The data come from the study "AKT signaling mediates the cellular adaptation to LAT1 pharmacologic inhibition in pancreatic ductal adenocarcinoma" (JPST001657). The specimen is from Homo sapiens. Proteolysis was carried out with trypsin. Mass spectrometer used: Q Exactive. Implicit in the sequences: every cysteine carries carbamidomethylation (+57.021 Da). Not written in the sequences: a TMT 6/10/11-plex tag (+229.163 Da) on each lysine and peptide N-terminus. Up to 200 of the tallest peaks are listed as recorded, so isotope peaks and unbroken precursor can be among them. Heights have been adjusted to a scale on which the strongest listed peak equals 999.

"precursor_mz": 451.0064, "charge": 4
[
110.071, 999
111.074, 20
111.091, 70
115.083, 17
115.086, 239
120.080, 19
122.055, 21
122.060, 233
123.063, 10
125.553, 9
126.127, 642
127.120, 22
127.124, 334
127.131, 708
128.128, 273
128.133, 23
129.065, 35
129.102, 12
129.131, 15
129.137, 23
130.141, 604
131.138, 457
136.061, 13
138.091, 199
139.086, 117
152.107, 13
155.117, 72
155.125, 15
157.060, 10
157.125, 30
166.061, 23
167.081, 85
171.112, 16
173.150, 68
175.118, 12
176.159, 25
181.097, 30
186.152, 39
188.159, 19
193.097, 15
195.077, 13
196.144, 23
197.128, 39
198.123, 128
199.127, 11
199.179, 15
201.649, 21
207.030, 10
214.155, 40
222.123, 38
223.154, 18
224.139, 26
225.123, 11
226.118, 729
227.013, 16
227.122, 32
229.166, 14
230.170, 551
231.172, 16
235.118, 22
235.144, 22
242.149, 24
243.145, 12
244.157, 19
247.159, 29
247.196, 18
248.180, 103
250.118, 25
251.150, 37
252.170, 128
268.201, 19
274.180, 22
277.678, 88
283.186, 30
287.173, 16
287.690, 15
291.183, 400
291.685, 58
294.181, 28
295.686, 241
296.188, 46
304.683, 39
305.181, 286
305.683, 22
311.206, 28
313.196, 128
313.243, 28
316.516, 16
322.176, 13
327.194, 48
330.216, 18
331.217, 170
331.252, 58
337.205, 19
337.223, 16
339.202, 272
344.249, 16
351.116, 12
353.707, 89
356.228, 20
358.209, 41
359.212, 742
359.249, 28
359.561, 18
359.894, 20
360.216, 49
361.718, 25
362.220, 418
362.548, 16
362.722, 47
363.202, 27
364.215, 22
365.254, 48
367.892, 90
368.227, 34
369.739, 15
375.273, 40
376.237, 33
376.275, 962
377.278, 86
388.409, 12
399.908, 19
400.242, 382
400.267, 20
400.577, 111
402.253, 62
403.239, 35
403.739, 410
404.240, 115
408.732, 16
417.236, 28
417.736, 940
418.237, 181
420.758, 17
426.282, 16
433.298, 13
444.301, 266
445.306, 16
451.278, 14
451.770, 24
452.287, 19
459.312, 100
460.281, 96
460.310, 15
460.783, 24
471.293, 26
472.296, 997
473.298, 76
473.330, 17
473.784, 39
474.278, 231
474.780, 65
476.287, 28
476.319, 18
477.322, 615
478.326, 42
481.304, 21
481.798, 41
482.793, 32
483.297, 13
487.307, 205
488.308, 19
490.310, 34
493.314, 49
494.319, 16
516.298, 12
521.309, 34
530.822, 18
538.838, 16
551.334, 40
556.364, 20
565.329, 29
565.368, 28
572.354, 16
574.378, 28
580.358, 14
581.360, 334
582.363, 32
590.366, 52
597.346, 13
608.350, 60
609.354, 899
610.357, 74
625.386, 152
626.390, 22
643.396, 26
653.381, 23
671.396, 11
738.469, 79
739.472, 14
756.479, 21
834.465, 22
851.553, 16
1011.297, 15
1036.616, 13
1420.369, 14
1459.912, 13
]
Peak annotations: Imm-H (110.071) | Imm-H iso1 (111.074) | reporter (126.127) | reporter (127.120) | reporter (127.124) | reporter (127.131) | reporter (128.128) | reporter (128.133) | reporter (129.131) | reporter (129.137) | reporter (130.141) | reporter (131.138) | int. PQ-CO (198.123) | int. PQ-CO iso1 (199.127) | int. QL-CO (214.155) | int. LH-CO (223.154) | int. PQ (226.118) | int. PQ iso1 (227.122) | whole tag (230.170) | whole tag iso1 (231.172) | int. HP (235.118) | int. QL (242.149) | int. LH (251.150) | y3^2 (287.690) | b3^2 (305.181) | b3^2 iso1 (305.683) | a1 (331.217) | int. PQL (339.202) | b4^2 (353.707) | b1 (359.212) | y1-NH3 (359.249) | y1 (376.275) | y1 iso1 (377.278) | b5-H2O^2 (408.732) | b5^2 (417.736) | b5^2 iso1 (418.237) | a2 (444.301) | a2 iso1 (445.306) | int. PQLL (452.287) | y2-H2O (459.312) | b2 (472.296) | b2 iso1 (473.298) | b6^2 (474.278) | b6^2 iso1 (474.780) | y2 (477.322) | y2 iso1 (478.326) | b7^2 (530.822) | y3-H2O (556.364) | b8-H3PO4^2 (565.329) | y3 (574.378) | a3 (581.360) | a3 iso1 (582.363) | b3 (609.354) | b3 iso1 (610.357) | y4-H3PO4 (643.396) | y5-H3PO4 (756.479) | b5 (834.465)
Top candidate: ELHPQLLS(+79.97)PTK 99%
PTMs: phosphorylation on S8; Chemical formula: C73[13C]8H136N17[15N]2O24P; Monoisotopic mass: 1799.9952 Da; Error: +0.7 ppm; Matched intensity: 66%; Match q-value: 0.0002; Organism: Homo sapiens; Measured neutral mass: 1799.996 Da